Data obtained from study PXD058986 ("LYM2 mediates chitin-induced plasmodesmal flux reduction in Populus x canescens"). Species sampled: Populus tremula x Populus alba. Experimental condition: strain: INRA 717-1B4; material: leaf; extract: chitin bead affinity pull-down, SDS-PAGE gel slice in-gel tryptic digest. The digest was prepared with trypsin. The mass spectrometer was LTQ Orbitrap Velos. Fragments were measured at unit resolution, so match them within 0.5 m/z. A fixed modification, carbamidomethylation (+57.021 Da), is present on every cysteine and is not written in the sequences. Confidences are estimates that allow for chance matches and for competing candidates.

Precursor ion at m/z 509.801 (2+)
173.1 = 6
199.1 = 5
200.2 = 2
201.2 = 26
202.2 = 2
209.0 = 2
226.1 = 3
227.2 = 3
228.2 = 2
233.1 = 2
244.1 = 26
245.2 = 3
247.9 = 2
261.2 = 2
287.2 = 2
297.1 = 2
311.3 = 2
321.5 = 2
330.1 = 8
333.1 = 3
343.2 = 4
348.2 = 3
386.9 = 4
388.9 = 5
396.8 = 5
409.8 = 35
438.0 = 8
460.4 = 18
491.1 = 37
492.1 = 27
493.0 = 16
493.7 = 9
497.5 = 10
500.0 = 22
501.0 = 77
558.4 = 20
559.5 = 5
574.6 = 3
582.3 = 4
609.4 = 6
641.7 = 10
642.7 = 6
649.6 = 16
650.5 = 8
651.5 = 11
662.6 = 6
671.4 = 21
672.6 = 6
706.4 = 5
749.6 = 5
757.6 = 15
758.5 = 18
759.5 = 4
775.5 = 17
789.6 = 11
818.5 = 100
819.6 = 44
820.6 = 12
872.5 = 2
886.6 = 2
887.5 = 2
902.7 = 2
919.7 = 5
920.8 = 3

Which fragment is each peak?
173.1 [a2], 201.2 [b2], 226.1 [y2-H2O], 227.2 [y2-NH3], 244.1 [y2], 330.1 [b3-H2O], 343.2 [y3], 348.2 [b3], 409.8 [y7++], 460.4 [y8++], 501.0 [precursor-H2O++], 558.4 [y5], 559.5 [y5 13C], 671.4 [y6], 672.6 [y6 13C], 757.6 [b7-H2O], 758.5 [b7-NH3], 759.5 [b7-NH3 13C], 775.5 [b7], 818.5 [y7], 819.6 [y7 13C], 872.5 [b8]

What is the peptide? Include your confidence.
1. VTFINTVPK, 99%

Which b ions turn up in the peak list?
b2, b3, b7 and b8.